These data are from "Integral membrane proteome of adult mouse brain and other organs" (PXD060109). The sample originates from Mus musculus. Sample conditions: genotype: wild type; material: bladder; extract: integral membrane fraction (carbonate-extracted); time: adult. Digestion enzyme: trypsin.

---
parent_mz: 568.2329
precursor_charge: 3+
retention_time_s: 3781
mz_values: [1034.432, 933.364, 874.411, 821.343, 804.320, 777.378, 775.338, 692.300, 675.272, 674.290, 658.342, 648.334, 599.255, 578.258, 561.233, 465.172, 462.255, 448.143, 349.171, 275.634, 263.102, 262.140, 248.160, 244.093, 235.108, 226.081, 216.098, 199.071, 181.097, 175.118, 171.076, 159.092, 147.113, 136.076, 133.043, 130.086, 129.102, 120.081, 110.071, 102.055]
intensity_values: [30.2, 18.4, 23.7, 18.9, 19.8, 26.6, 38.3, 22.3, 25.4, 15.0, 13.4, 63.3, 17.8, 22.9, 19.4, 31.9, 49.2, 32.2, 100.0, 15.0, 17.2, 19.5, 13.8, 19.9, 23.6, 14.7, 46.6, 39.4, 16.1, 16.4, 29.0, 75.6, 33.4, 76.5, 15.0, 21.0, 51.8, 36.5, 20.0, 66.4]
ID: GE(+57.02)DFYC(+57.02)VTC(+57.02)HETK
Reliability: low
Not ruled out: (+57.02)-GEDFYC(+57.02)VTC(+57.02)HETK [very low]
Measured neutral mass: 1701.677 Da
Fragment ions for the first candidate: 102.06 -> imm(E) | 110.07 -> imm(H) | 120.08 -> imm(F) | 129.10 -> y1-H2O | 130.09 -> y1-NH3 | 133.04 -> imm(C(cam)) | 136.08 -> imm(Y) | 147.11 -> y1 | 216.10 -> a2 | 226.08 -> b2-H2O | 244.09 -> b2 | 248.16 -> y2 | 599.26 -> y9++ | 674.29 -> y5 | 775.34 -> y6 | 874.41 -> y7 | 1034.43 -> y8